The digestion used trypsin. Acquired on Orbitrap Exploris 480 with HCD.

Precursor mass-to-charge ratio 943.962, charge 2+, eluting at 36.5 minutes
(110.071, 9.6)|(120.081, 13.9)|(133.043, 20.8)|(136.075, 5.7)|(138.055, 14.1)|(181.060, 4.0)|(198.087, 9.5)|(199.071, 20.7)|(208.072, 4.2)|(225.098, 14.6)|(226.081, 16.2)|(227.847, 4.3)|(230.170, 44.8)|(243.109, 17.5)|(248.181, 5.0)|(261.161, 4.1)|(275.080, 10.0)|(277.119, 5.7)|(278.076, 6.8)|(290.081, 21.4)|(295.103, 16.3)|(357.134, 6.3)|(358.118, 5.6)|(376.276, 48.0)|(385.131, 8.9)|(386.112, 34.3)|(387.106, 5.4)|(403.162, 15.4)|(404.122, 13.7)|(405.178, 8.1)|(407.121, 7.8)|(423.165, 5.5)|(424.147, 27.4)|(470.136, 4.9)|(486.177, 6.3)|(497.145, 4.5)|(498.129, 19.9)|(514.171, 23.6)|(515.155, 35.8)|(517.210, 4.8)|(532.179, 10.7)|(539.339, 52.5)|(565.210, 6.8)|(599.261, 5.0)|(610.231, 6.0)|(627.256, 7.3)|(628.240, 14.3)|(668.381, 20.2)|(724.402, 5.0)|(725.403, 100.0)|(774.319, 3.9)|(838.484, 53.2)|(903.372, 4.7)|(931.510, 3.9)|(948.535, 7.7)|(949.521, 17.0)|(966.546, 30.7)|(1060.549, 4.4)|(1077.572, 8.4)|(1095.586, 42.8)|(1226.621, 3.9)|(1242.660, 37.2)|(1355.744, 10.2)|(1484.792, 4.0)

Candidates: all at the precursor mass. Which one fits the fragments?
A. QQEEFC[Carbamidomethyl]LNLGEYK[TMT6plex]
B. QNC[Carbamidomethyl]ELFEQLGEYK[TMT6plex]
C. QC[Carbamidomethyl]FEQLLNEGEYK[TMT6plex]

B; QNC[Carbamidomethyl]ELFEQLGEYK[TMT6plex].

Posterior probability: 99%
Fragment ions: imm. F at 120.081; imm. C(cam) at 133.043; imm. Y at 136.075; b2-H2O at 225.098; b2-NH3 at 226.081; tag ion at 230.170; b2 at 243.109; internal LF at 261.161; internal NC[Carbamidomethyl] at 275.080; internal FE at 277.119; internal C[Carbamidomethyl]E at 290.081; y1 at 376.276; b3-H2O at 385.131; b3-NH3 at 386.112; internal C[Carbamidomethyl]EL at 403.162; internal NC[Carbamidomethyl]E at 404.122; internal FEQ at 405.178; b4-H2O at 514.171; b4-NH3 at 515.155; internal NC[Carbamidomethyl]EL at 517.210; b4 at 532.179; y2 at 539.339; b5-H2O at 627.256; b5-NH3 at 628.240; y3 at 668.381; y4 at 725.403; b6-H2O at 774.319; y5 at 838.484; b7-H2O at 903.372; y6-H2O at 948.535; y6-NH3 at 949.521; y6 at 966.546; y7-H2O at 1077.572; y7 at 1095.586; y8 at 1242.660; y9 at 1355.744; y10 at 1484.792